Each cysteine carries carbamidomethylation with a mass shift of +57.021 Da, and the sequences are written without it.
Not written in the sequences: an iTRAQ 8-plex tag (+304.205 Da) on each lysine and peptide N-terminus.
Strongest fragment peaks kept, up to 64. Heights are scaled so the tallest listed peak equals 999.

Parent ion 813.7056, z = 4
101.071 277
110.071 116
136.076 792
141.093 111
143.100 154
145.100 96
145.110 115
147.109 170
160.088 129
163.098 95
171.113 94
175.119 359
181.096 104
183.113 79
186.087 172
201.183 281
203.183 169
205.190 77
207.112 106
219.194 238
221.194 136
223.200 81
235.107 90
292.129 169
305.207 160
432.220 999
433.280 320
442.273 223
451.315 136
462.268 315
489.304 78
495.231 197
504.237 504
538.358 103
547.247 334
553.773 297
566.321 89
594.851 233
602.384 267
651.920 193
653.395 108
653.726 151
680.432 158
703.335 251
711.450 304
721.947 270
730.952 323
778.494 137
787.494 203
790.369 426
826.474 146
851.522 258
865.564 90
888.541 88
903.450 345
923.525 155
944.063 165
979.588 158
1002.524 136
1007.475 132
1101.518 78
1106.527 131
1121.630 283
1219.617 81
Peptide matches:
* QKPIQVGTIQGQAYQVISGVN(deam)AGER selected as M+1, 90%
Modifications: deamidation on N21; Cleavages seen: 18 of 24; Neutral mass: 3250.793 Da (M+1 peak); Stretches of unproven order: Q1-K2, P3-I4, G11-Q12, Y14-Q15, G19-V20, G23-E24
Marked peaks:
| m/z | ion |
|---|---|
| 432.220 | y4 |
| 136.076 | imm. Y |
| 790.369 | y8 |
| 175.119 | y1 |
| 903.450 | y9 |
| 547.247 | y5 |
| 730.952 | b8++ |
| 101.071 | imm. Q |
| 721.947 | b8-H2O++ |
| 602.384 | b5++ |
| 851.522 | b10++ |
| 703.335 | y7 |
| 787.494 | b9++ |
| 651.920 | b6++ |
| 186.087 | internal-QG |
| 292.129 | internal-YQ |
| 944.063 | b12++ |
| 979.588 | b13++ |
| 680.432 | b7++ |
| 778.494 | b9-H2O++ |
| 1002.524 | y10 |
| 207.112 | internal-AY-CO |
| 181.096 | y3++ |
| 538.358 | b4++ |
| 235.107 | internal-AY |
| 865.564 | b2 |

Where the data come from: The material is from Microcystis aeruginosa. Digestion: trypsin. Instrument used: Q Exactive HF. Fragmentation used: HCD.